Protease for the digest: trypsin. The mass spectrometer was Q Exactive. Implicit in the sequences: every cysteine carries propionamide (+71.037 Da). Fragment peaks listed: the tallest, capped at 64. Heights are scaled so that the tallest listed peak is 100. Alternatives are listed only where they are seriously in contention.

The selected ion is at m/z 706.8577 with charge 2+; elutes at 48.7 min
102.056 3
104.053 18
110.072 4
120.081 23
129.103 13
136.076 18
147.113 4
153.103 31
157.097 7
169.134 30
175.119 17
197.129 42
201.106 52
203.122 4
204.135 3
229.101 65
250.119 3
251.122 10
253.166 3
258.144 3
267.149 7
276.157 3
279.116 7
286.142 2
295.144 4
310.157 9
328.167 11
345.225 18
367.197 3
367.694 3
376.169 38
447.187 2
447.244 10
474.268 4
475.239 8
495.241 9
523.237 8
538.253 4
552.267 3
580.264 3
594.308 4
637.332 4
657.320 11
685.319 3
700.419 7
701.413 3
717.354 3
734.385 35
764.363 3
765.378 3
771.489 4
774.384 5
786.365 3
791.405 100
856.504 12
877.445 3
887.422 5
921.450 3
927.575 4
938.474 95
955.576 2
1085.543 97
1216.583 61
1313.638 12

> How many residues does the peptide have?
It contains 12 residues.

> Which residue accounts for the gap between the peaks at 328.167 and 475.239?
Delta = 147.072; match: phenylalanine (F) (residue mass 147.068).

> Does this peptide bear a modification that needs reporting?
Nope.

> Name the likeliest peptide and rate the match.
VPMFFGPYEGLR
Confidence: 0.99

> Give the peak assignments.
imm(E) at 102.056 | imm(M) at 104.053 | imm(F) at 120.081 | imm(Y) at 136.076 | a2 at 169.134 | y1 at 175.119 | b2 at 197.129 | internal PM-28 at 201.106 | internal PM at 229.101 | internal MF-28 at 251.122 | internal FF-28 at 267.149 | internal MF at 279.116 | internal FF at 295.144 | b3-18 at 310.157 | b3 at 328.167 | y3 at 345.225 | y6^2+ at 367.694 | internal PMF at 376.169 | internal GPYE at 447.187 | a4 at 447.244 | y4 at 474.268 | b4 at 475.239 | internal PMFF at 523.237 | internal PMFFG at 580.264 | y5 at 637.332 | y11^2+ at 657.320 | y6-17 at 717.354 | y6 at 734.385 | y7-17 at 774.384 | y7 at 791.405 | y8 at 938.474 | y9 at 1085.543 | y10 at 1216.583 | y11 at 1313.638
Another precursor seems to contribute: LRPYLGVGVNYTTFFDEK (3+), giving y1 at 147.113 | y2 at 276.157 | y4 at 538.253 | y5 at 685.319 | b6 at 700.419 | y6 at 786.365 | b8 at 856.504 | y7 at 887.422 | b9 at 955.576